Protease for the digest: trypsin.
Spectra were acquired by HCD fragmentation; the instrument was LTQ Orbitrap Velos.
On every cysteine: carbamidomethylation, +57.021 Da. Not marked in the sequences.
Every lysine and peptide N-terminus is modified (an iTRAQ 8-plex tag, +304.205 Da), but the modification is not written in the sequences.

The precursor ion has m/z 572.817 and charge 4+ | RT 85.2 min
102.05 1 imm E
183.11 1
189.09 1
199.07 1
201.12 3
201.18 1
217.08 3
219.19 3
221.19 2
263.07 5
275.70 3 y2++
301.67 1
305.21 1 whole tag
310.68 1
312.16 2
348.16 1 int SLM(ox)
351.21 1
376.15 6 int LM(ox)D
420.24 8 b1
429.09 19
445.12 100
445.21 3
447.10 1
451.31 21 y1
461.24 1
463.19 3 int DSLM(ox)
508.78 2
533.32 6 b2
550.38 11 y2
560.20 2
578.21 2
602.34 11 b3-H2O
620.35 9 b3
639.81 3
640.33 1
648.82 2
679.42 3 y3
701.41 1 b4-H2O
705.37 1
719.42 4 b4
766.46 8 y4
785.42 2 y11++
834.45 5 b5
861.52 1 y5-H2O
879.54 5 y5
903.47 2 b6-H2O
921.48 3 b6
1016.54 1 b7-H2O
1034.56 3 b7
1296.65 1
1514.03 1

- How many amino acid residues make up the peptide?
  The peptide is 15 residues long.

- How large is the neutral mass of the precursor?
  M = (m/z − 1.00728) × 4 = 2287.239 Da.

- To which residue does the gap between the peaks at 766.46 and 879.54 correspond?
  The peaks are 113.08 apart, matching leucine or isoleucine (L/I) with residue mass 113.08.

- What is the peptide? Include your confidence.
  DLSVDSLM(ox)DILSEVK
How sure: 99%

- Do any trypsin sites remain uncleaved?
  No missed sites.

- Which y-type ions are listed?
  y1, y2, y3, y4, y5 and y11.

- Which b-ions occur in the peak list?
  b1, b2, b3, b4, b5, b6 and b7.

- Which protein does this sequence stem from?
  Ubiquitin-like modifier activating enzyme 6 (Uba6, A0ABK0LTY5, Rattus norvegicus), residues 1041 to 1055.